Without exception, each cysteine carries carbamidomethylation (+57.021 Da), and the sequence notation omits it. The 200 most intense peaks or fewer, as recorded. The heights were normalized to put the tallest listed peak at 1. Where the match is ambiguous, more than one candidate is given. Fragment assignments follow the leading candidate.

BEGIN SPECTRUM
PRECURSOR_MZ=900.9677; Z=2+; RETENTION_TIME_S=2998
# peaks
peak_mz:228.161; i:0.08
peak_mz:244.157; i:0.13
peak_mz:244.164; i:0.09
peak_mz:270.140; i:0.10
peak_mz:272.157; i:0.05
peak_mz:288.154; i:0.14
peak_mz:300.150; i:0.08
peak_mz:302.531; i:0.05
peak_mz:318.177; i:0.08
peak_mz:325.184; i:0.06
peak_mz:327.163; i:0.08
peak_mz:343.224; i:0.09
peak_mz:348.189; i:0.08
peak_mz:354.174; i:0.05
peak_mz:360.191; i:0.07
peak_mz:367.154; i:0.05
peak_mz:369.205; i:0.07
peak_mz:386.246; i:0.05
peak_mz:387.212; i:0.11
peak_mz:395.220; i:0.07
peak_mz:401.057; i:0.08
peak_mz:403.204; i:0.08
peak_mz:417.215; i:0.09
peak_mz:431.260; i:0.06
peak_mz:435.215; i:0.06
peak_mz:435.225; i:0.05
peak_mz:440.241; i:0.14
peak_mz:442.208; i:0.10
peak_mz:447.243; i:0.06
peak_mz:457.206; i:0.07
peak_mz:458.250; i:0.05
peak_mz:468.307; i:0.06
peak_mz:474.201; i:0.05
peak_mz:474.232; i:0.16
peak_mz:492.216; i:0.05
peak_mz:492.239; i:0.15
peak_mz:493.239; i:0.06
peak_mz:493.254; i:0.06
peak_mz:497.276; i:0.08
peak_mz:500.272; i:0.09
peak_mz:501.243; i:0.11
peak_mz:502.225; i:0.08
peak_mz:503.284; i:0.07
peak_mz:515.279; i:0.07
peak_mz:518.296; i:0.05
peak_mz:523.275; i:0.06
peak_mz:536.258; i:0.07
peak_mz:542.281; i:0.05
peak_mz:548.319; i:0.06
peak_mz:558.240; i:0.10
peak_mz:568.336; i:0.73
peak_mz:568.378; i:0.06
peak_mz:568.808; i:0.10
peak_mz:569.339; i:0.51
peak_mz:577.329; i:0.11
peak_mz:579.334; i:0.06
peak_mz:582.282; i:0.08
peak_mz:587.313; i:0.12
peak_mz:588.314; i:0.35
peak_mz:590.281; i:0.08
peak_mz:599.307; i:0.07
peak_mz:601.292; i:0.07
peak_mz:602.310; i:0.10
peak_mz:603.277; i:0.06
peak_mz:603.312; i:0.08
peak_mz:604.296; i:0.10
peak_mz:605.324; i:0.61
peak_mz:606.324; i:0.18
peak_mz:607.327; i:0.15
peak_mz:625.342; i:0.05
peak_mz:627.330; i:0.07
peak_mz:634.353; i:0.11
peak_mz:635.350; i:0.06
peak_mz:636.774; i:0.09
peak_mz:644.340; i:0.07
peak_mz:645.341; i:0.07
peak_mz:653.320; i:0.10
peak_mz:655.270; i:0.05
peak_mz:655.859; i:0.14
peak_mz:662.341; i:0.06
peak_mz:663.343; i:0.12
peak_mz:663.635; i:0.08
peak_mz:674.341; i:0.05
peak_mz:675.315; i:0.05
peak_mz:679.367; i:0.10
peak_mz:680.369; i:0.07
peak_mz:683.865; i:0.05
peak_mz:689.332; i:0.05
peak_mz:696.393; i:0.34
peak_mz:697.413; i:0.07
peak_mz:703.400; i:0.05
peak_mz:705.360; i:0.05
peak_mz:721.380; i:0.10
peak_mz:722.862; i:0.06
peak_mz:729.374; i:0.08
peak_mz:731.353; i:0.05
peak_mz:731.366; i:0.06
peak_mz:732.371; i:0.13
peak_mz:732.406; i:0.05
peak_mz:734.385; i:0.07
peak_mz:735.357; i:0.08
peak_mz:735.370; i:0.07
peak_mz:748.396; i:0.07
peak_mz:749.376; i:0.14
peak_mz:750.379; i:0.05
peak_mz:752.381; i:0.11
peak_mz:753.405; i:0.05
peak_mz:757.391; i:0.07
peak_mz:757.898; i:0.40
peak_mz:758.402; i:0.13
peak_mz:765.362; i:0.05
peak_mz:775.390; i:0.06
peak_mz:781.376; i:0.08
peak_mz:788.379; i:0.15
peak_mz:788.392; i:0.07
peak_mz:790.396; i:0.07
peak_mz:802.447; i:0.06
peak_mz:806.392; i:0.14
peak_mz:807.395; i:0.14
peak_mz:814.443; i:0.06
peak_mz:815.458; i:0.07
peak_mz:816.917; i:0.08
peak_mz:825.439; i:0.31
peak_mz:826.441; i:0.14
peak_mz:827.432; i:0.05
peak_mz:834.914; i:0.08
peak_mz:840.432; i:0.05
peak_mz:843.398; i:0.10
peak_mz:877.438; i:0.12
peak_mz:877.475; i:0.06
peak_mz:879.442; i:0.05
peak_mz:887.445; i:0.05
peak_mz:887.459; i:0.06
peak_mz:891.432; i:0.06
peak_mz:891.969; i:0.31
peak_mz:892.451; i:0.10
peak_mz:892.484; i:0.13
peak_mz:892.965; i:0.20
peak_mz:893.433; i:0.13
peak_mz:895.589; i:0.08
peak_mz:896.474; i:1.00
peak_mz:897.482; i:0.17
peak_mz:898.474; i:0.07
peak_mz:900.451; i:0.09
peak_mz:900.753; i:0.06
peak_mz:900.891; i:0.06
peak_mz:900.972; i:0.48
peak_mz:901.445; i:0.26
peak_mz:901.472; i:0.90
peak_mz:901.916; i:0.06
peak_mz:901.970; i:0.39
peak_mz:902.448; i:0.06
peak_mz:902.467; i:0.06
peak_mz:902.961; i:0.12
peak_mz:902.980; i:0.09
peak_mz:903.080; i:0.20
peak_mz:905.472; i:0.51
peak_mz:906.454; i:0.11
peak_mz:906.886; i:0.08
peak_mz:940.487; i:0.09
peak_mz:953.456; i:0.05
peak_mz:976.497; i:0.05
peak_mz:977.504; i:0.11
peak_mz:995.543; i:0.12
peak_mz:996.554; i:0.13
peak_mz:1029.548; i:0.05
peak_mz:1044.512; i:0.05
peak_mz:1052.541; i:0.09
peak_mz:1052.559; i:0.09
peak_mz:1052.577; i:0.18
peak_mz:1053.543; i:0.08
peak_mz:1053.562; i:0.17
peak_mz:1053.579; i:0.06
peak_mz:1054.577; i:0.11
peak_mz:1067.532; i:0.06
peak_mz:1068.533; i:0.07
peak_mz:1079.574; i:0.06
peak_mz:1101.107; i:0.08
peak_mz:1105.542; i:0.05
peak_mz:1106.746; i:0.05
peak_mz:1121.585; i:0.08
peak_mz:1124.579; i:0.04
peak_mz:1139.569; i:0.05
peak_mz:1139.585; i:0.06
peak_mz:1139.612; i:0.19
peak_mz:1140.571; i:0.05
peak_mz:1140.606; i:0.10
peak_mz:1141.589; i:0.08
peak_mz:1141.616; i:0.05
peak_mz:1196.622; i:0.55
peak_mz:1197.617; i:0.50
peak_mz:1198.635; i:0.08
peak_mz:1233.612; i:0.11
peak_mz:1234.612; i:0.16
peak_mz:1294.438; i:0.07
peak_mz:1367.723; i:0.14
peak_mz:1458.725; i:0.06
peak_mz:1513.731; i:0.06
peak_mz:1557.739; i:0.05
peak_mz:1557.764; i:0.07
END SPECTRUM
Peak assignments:
244.164: y2 +PK
343.224: y3 +V
568.336: y5 +PQ
696.393: y6 +Q
825.439: y7 +E
896.474: y8 +A
995.543: y9 +V
1052.577: y10 +G
1139.612: y11 +S
1196.622: y12 +G
683.865: y14^2 +GL
757.391: y15^2 +F
288.154: b3 +SSL
435.225: b4 +F
492.239: b5 +G
605.324: b6 +L
662.341: b7 +G
749.376: b8 +S
806.392: b9 +G
905.472: b10 +V
976.497: b11 +A
1105.542: b12 +E
1233.612: b13 +Q
1458.725: b15 +PQ
1557.764: b16 +V
679.367: y6-17
879.442: y8-17
1121.585: y11-18
748.396: y15-18^2
270.140: b3-18
417.215: b4-18
474.232: b5-18
587.313: b6-18
644.340: b7-18
731.366: b8-18
788.392: b9-18
887.459: b10-18
577.329: a6
634.353: a7
721.380: a8
877.475: a10
891.969: precursor-18^2
892.451: precursor-17^2
900.972: precursor^2
300.150: int(VAE)
318.177: int(LFG)
325.184: int(PQV)
348.189: int(SLF)
354.174: int(QPQ)
431.260: int(LFGL)
493.239: b5 isotope
569.339: y5 isotope
606.324: b6 isotope
680.369: y6-17 isotope
750.379: b8 isotope
807.395: b9 isotope
826.441: y7 isotope
897.482: y8 isotope
901.472: precursor^2 isotope
901.970: precursor^2 2nd isotope
902.467: precursor^2 3rd isotope
996.554: y9 isotope
1053.579: y10 isotope
1140.606: y11 isotope
1141.616: y11 2nd isotope
1197.617: y12 isotope
1234.612: b13 isotope
Possible peptides:
#1 SSLFGLGSGVAEQPQVPK (0.99)
Theoretical neutral mass: 1799.9418 Da
Mass error: -11.6 ppm
Cleavages seen: 13 of 17
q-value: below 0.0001
Measured neutral mass: 1799.921 Da

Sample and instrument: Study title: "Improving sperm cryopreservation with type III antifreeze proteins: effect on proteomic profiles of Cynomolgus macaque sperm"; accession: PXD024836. Recorded for this sample: organism: Macaca fascicularis; material: sperm. Protease: trypsin. Instrument of acquisition: timsTOF Pro.